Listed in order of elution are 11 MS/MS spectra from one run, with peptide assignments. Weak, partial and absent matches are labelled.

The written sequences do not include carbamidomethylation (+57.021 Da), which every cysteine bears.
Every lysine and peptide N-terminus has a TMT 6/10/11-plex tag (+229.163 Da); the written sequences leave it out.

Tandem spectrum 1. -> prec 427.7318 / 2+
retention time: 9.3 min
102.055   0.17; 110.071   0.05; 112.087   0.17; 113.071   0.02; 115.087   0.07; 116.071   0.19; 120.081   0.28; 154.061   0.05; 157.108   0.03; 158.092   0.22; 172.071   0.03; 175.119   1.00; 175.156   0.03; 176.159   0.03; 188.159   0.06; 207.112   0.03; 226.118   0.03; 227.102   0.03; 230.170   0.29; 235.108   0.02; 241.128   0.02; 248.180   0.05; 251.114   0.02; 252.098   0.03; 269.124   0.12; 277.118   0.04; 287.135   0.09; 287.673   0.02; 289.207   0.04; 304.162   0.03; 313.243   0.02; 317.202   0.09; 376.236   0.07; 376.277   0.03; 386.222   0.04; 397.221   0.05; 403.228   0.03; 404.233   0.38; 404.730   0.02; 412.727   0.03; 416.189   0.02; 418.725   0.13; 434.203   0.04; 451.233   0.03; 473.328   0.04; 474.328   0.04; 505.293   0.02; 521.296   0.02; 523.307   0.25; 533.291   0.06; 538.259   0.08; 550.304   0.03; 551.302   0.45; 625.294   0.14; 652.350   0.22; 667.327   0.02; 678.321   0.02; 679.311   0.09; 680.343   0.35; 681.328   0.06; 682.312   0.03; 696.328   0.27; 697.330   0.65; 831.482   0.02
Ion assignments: nothing assigned
Proposed sequence: none found

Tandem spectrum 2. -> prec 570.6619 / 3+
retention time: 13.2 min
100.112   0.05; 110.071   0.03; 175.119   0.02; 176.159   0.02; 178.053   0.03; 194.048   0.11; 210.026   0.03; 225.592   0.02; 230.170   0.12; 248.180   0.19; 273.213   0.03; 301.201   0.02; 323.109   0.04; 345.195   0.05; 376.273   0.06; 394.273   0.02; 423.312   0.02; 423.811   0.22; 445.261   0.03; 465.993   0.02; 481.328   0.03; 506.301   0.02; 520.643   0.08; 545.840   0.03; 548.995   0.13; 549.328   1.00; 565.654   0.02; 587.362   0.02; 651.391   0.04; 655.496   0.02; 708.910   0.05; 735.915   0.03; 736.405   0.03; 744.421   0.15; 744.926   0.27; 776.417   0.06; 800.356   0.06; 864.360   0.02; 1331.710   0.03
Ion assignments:
- 230.170: intact tag
- 345.195: b1
- 376.273: y1
- 423.811: y3(2+)
- 445.261: a2
- 481.328: y4(2+)
- 545.840: y5(2+)
- 549.328: precursor-64(3+)
- 800.356: b5-64
- 864.360: b5
Proposed sequence: DQM[Oxidation]EDLKK [0.85]

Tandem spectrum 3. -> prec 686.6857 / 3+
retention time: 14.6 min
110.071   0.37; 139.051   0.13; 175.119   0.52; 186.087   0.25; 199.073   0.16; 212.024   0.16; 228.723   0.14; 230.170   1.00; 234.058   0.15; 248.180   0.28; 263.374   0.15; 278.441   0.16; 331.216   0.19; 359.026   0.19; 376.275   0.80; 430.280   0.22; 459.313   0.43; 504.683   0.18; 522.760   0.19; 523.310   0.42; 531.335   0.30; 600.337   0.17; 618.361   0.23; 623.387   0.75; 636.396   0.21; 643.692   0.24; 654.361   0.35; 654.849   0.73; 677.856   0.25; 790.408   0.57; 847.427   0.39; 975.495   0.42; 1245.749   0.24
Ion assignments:
- 230.170: intact tag
- 331.216: b1
- 376.275: y1
- 430.280: b2
- 459.313: y2-64
- 523.310: y2
- 531.335: b3
- 618.361: b4
- 636.396: y3
- 790.408: b6
- 847.427: b7
- 975.495: b8
Proposed sequence: TVTSGDGQSEGSSLM[Oxidation]K [0.99]

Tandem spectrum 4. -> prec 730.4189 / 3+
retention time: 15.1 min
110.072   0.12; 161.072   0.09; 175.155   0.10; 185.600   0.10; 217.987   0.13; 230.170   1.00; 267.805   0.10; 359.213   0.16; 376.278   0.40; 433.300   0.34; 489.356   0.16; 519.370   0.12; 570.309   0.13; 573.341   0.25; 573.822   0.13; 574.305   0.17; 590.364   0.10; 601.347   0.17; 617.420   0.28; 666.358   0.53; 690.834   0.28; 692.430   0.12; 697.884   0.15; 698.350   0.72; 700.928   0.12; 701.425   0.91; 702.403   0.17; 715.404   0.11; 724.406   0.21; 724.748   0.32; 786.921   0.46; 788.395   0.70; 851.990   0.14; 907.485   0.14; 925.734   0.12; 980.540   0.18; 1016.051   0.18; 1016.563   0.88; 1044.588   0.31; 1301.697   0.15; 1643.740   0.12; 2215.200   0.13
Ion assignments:
- 230.170: intact tag
- 359.213: b1
- 376.278: y1
- 489.356: y2
- 573.341: b6(2+)
- 574.305: b3
- 617.420: y3
- 692.430: y8-18(2+)
- 701.425: y8(2+)
- 724.406: precursor-18(3+)
- 724.748: precursor-17(3+)
- 786.921: b10(2+)
- 788.395: b5
- 851.990: y11(2+)
- 907.485: b12(2+)
- 1044.588: y7
Proposed sequence: EQSVDKPSQDQLK [0.95]

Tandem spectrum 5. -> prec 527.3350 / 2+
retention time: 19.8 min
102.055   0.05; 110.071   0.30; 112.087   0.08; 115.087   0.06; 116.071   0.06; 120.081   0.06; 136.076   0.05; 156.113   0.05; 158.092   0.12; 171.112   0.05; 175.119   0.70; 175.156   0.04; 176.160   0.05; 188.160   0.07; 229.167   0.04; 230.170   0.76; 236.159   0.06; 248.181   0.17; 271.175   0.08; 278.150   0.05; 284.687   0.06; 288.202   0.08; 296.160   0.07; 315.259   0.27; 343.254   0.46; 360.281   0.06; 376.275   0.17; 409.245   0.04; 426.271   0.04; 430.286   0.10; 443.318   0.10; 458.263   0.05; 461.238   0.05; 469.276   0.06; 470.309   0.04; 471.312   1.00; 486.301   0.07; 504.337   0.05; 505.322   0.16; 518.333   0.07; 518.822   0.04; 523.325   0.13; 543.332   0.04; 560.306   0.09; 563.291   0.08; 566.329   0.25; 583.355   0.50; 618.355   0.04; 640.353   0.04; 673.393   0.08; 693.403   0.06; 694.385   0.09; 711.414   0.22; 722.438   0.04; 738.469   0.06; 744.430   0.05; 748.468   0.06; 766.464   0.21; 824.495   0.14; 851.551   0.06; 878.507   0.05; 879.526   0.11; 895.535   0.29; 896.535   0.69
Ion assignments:
- 112.087: imm(R-17)
- 158.092: y1-17
- 175.119: y1
- 230.170: intact tag
- 271.175: y2-17
- 278.150: internal-PPT-18
- 288.202: y2
- 296.160: internal-PPT
- 315.259: a1
- 343.254: b1
- 409.245: internal-PPTL
- 443.318: a2
- 469.276: y4-17
- 471.312: b2
- 486.301: y4
- 518.333: precursor-18(2+)
- 518.822: precursor-17(2+)
- 566.329: y5-17
- 583.355: y5
- 693.403: y6-18
- 694.385: y6-17
- 711.414: y6
- 738.469: a5
- 766.464: b5
Proposed sequence: LQPPTLR [0.80]

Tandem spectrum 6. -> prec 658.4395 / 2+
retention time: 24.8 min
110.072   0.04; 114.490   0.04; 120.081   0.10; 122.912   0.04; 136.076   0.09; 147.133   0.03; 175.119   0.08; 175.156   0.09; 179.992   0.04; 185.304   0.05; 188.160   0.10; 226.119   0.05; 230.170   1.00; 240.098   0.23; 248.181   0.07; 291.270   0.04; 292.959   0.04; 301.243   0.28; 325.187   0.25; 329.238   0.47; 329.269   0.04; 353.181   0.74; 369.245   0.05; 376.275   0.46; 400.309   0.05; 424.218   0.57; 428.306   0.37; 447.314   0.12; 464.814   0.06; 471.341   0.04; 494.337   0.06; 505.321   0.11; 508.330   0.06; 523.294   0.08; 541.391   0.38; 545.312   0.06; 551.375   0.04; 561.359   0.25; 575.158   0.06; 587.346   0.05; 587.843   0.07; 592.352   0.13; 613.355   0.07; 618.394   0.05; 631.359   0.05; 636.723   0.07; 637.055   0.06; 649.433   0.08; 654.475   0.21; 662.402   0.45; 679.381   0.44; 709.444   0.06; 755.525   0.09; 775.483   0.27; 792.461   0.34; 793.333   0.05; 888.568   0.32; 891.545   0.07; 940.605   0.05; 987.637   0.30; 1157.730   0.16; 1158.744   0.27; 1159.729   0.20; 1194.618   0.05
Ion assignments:
- 230.170: intact tag
- 301.243: a1
- 329.238: b1
- 376.275: y1
- 400.309: a2
- 428.306: b2
- 541.391: b3
- 561.359: y3
- 649.433: precursor-18(2+)
- 654.475: b4
- 662.402: y4
- 755.525: b5
- 775.483: y5
- 888.568: y6
- 940.605: b7
- 987.637: y7
Proposed sequence: VVLITGQK [0.90]

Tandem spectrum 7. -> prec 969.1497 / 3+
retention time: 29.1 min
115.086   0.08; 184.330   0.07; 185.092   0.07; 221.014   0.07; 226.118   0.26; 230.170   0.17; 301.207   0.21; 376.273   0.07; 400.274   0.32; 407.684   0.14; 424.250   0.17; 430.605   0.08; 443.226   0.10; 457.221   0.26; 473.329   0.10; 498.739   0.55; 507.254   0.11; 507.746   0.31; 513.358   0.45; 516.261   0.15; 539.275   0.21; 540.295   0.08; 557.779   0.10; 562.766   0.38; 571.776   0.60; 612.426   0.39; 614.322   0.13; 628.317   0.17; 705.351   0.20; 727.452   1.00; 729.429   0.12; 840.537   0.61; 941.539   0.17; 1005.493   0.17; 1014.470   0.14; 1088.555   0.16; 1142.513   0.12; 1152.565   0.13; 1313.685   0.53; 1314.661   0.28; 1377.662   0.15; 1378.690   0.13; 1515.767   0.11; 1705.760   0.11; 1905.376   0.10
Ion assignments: nothing assigned
Proposed sequence: unidentified

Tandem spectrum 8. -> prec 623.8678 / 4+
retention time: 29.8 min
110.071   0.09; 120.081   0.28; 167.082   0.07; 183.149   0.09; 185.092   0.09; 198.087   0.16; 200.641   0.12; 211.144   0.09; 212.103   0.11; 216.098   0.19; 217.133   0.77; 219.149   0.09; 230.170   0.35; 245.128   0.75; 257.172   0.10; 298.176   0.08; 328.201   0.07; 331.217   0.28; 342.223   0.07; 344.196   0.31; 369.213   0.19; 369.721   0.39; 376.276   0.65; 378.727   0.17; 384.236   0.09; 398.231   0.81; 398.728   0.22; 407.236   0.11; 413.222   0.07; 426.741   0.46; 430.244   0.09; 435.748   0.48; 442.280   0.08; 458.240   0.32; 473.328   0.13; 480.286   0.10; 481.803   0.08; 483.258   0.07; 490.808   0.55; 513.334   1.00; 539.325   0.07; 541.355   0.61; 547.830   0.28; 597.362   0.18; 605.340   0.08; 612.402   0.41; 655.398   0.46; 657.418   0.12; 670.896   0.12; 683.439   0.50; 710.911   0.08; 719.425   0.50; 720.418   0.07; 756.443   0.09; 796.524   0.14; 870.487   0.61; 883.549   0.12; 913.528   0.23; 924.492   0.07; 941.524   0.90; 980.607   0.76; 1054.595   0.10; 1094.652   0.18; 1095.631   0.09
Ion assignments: nothing assigned
Proposed sequence: no peptide assigned

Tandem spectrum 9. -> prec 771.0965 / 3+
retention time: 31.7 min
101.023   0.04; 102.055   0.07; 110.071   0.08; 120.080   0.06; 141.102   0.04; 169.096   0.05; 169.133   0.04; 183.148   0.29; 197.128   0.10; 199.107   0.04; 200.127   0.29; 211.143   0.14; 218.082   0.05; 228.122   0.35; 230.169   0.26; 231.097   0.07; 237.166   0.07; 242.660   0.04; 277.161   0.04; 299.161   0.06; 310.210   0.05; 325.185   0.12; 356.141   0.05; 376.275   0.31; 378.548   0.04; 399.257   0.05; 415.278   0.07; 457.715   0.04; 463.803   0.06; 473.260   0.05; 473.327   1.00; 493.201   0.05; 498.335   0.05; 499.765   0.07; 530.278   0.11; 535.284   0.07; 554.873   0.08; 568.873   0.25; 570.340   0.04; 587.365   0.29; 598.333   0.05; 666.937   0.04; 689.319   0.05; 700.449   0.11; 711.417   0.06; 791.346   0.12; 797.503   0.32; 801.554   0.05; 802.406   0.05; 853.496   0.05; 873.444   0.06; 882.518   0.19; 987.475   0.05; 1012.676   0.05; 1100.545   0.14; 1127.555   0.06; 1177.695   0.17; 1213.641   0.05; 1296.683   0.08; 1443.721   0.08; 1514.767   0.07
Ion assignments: nothing assigned
Proposed sequence: not identified

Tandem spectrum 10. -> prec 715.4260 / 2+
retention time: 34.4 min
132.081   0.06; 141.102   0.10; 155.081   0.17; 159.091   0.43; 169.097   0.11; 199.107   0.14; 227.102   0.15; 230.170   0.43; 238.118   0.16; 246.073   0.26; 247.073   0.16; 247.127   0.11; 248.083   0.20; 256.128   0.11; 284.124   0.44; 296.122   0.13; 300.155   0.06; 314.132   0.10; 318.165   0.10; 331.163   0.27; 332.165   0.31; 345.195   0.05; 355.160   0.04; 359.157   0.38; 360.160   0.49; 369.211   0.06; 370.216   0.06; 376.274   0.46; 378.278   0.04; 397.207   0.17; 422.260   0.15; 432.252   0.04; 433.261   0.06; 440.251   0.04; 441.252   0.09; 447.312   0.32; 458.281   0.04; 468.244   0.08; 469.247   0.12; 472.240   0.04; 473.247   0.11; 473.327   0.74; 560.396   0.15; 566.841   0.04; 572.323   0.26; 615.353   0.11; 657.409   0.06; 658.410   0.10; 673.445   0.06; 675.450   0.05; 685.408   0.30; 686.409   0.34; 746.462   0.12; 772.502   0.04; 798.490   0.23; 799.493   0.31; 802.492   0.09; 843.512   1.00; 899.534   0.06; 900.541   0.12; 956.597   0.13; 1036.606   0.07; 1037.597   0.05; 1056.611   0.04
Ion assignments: nothing assigned
Proposed sequence: unknown

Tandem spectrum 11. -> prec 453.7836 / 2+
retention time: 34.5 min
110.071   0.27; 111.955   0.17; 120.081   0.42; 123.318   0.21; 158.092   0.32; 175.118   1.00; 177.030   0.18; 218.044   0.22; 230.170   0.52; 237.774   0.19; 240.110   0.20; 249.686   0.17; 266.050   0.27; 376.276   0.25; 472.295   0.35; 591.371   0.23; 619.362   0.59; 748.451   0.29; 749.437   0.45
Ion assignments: nothing assigned
Proposed sequence: unassigned

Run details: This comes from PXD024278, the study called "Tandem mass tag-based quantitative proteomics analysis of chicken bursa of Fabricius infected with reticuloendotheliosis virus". Species sampled: Gallus gallus. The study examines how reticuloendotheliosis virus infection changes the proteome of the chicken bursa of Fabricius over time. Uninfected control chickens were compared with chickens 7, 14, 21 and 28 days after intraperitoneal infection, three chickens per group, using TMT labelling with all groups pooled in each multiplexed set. Sample conditions: strain: specific-pathogen-free chicken; material: bursa of Fabricius; fraction: 8. The digestion used trypsin. Fragmentation was carried out by HCD, with Q Exactive Plus as the instrument.